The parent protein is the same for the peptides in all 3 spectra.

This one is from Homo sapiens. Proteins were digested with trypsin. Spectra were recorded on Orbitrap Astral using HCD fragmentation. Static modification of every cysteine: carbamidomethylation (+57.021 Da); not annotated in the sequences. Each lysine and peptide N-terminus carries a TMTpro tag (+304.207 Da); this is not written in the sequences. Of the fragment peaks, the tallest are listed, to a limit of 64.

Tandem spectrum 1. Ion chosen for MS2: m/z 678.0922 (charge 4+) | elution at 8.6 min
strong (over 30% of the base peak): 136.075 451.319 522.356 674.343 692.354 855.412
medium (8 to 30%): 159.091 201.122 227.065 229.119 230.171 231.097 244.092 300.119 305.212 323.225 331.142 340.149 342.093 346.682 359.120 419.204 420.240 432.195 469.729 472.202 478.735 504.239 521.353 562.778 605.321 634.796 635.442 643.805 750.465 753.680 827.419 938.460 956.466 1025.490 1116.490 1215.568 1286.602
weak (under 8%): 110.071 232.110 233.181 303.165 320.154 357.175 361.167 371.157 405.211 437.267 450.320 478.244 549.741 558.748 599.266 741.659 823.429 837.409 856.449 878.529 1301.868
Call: DQGSYTCVASTELDQDLAK
Confidence: 0.99
Could also be: none close
Assignments: 136.08 = Imm-Y | 201.12 = internal LD-CO | 229.12 = internal LD | 231.10 = internal TE | 244.09 = internal DQ | 305.21 = tag ion | 331.14 = internal CVA | 357.18 = internal LDQ | 359.12 = internal DQD | 420.24 = b1 | 451.32 = y1 | 472.20 = internal LDQD | 522.36 = y2 | 605.32 = b3 | 635.44 = y3 | 674.34 = b4-H2O | 692.35 = b4 | 750.47 = y4 | 827.42 = a5 | 837.41 = b5-H2O | 855.41 = b5 | 878.53 = y5 | 938.46 = b6-H2O | 956.47 = b6 | 1116.49 = b7 | 1215.57 = b8 | 1286.60 = b9

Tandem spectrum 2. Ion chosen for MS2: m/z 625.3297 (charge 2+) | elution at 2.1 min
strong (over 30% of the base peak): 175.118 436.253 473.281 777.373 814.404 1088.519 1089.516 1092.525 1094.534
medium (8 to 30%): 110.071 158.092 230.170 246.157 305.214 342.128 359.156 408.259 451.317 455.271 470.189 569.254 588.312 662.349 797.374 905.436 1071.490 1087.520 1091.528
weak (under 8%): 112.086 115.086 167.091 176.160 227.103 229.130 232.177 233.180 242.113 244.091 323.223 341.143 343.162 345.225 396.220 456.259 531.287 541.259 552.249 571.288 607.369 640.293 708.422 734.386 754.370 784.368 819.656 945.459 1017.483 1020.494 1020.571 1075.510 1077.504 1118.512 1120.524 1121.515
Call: MPEDQVAR
Confidence: 0.99
Could also be: none close
Assignments: 112.09 = Imm-R-NH3 | 158.09 = y1-NH3 | 175.12 = y1 | 227.10 = internal PE | 229.13 = y2-NH3 | 244.09 = internal DQ | 246.16 = y2 | 305.21 = tag ion | 342.13 = internal PED | 343.16 = internal DQV | 345.23 = y3 | 408.26 = a1 | 436.25 = b1 | 455.27 = y4-H2O | 456.26 = y4-NH3 | 470.19 = internal PEDQ | 473.28 = y4 | 569.25 = internal PEDQV | 571.29 = y5-NH3 | 588.31 = y5 | 640.29 = internal PEDQVA | 662.35 = b3 | 777.37 = b4 | 797.37 = y7-NH3 | 814.40 = y7 | 905.44 = b5

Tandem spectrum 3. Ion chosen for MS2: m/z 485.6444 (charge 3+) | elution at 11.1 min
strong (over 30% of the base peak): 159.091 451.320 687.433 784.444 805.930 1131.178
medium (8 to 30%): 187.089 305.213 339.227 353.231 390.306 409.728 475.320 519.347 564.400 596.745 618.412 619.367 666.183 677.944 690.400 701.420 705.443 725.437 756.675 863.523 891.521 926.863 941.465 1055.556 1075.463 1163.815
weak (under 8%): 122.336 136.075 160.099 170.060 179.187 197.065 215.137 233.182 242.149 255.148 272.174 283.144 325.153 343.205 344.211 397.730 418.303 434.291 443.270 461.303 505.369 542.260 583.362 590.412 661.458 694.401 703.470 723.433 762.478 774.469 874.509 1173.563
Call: LTVSWLK
Confidence: 0.95
Could also be: none close
Assignments: 159.09 = Imm-W | 305.21 = tag ion | 390.31 = a1 | 418.30 = b1 | 434.29 = y1-NH3 | 451.32 = y1 | 519.35 = b2 | 564.40 = y2 | 590.41 = a3 | 618.41 = b3 | 687.43 = b4-H2O | 705.44 = b4 | 863.52 = a5 | 891.52 = b5

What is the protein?
Neurofascin (NFASC, O94856).

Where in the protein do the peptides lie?
MPEDQVAR (527-534), LTVSWLK (553-559), DQGSYTCVASTELDQDLAK (586-604).

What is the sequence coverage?
Covered residues: 34/1347 (3%).